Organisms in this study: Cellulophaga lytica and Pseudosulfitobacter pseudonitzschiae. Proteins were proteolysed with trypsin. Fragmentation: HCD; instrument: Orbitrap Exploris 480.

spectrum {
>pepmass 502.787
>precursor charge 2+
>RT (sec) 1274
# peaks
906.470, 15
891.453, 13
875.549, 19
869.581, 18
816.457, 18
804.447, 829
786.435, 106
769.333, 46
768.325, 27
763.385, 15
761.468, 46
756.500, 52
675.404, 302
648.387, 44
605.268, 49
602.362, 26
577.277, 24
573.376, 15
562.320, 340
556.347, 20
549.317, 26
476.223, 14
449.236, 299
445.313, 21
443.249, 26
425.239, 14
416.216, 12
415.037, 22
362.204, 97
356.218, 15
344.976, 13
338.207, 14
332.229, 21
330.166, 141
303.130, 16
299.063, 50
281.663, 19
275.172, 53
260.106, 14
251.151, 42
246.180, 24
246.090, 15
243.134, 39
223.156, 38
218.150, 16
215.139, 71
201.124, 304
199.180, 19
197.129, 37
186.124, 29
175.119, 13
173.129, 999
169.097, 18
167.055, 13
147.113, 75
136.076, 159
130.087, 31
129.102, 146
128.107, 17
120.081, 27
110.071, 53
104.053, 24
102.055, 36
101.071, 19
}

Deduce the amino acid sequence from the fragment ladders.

A neutral mass of 1003.559 Da follows from the precursor at m/z 502.787 with charge 2+.

y ions, from the C-terminus, starting at water plus a proton (19.018):
y1 147.113: +128.095 = K
y2 218.150: +71.037 = A
y3 275.172: +57.022 = G
y4 362.204: +87.032 = S
y5 449.236: +87.032 = S
y6 562.320: +113.084 = L/I
y7 675.404: +113.084 = L/I
y8 804.447: +129.043 = E
Intact peptide (MH+) less the final y ion: 200.12 = possibly L/I + S, or T + V (order not shown)

b-ion series, N-terminus onward, starting at 1.007 (a proton):
b2 201.124: +200.117 = possibly L/I + S, or T + V (order not shown)
b3 330.166: +129.042 = E
b4 443.249: +113.083 = L/I

That gives (200.117 Da)ELLSSGAK; these steps do not settle the rest. Any L could be I.

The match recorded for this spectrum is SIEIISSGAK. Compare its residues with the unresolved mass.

- SI: calculated 200.116, observed 200.117
Its calculated mass is 1003.555 Da, and the precursor gives 1003.559.

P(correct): 99%
Marked peaks: 102.055 is imm E, 129.102 is y1-H2O, 130.087 is y1-NH3, 147.113 is y1, 173.129 is a2, 201.124 is b2, 215.139 is int(IE-CO), 218.150 is y2, 243.134 is int(IE), 275.172 is y3, 281.663 is y6++, 303.130 is int(SSGA), 330.166 is b3, 338.207 is y7++, 356.218 is int(IEI), 362.204 is y4, 425.239 is b4-H2O, 443.249 is b4, 449.236 is y5, 562.320 is y6, 675.404 is y7, 786.435 is y8-H2O, 804.447 is y8